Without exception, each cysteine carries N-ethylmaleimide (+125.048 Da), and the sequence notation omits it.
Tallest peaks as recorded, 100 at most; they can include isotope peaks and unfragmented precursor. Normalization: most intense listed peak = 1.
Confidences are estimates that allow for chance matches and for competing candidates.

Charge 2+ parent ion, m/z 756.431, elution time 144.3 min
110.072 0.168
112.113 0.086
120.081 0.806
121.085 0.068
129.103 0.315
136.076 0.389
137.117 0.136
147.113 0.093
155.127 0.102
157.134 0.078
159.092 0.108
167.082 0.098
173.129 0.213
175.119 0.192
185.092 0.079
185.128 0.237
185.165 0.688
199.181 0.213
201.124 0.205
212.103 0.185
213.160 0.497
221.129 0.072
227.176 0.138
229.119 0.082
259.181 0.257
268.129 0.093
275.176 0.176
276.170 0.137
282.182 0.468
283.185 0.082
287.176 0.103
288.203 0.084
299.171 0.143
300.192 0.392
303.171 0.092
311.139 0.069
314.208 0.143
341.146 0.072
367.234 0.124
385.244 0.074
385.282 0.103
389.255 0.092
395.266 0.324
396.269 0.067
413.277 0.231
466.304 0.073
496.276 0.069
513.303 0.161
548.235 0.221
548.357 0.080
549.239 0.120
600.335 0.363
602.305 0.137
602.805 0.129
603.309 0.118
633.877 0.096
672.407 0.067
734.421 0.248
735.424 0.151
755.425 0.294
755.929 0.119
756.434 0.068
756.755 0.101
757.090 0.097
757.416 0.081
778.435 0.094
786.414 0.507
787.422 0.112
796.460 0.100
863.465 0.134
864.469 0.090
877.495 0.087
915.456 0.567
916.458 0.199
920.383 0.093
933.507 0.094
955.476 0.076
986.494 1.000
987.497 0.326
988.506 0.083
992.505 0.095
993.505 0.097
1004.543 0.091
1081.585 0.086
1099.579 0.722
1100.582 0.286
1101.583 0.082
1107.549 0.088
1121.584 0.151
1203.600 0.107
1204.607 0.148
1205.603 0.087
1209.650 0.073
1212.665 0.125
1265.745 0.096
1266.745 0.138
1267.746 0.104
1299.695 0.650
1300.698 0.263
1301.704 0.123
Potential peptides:
1. IVSILAEWSTLNR(+10) (confidence 99%)
Chemical formula: C62[13C]6H112N14[15N]4O20
Explained intensity: 54%
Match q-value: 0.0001
Measured neutral mass: 1510.847 Da
Peak annotations: Imm-W 159.092, int. SI-CO 173.129, y1 185.128, a2 185.165, int. IL-CO 199.181, int. SI 201.124, b2 213.160, int. IL 227.176, b3-H2O 282.182, b3-H2O M+1 283.185, y2 299.171, b3 300.192, int. SIL 314.208, int. SILA 385.244, a4 385.282, b4-H2O 395.266, b4-H2O M+1 396.269, b4 413.277, y4-NH3 496.276, y4 513.303, y5 600.335, y6 786.414, y6 M+1 787.422, y7 915.456, y7 M+1 916.458, y8 986.494, y8 M+1 987.497, y8 M+2 988.506, y9 1099.579, y9 M+1 1100.582, y9 M+2 1101.583, y10 1212.665, y11 1299.695, y11 M+1 1300.698, y11 M+2 1301.704

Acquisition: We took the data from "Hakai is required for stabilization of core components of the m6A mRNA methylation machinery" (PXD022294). Sample source (organism): Drosophila melanogaster. Recorded for this sample: strain: S2R+; material: cells; silac mix: Hakai knockdown (heavy) vs lacZ control knockdown (light), forward. Protein digestion was performed with trypsin. Instrument = Q Exactive Plus; fragmentation = HCD.